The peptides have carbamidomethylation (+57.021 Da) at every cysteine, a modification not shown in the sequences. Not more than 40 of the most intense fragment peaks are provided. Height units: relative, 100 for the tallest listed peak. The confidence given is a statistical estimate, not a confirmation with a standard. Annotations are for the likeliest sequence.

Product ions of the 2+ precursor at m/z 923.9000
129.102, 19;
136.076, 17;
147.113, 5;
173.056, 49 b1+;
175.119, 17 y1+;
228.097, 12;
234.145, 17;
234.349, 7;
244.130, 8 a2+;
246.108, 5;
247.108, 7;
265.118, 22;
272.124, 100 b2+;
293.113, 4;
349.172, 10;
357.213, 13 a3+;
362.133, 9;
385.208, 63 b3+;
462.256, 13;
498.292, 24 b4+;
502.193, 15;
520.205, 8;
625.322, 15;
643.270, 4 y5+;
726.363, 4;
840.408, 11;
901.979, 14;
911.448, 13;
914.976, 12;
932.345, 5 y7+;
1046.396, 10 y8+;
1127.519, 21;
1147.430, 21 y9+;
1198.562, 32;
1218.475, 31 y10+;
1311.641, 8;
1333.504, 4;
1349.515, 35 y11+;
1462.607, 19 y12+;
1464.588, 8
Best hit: (carb)-EVIIMATNCENCGHR
Reliability: 0.99
Mods: carbamylation on the N-terminus | Molecular formula: C72H119N25O26S3 | Theoretical neutral mass: 1845.7920 Da | Source protein: Zinc finger protein ZPR1 (ZPR1, O75312) | Protein positions: 280-294 | Species: Homo sapiens | Precursor neutral mass: 1845.785 Da | Order not fixed by the main ion series: C9-E10, N11-H14

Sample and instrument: Source species: Homo sapiens. Sample details: material: lung tissue; clinical group: lung squamous cell carcinoma tumor; method: label-free LC-MS/MS, Q Exactive, basic reversed-phase fractionation; fraction: bRPLC fraction 08. Digestion was done with trypsin. Method used for fragmentation: HCD.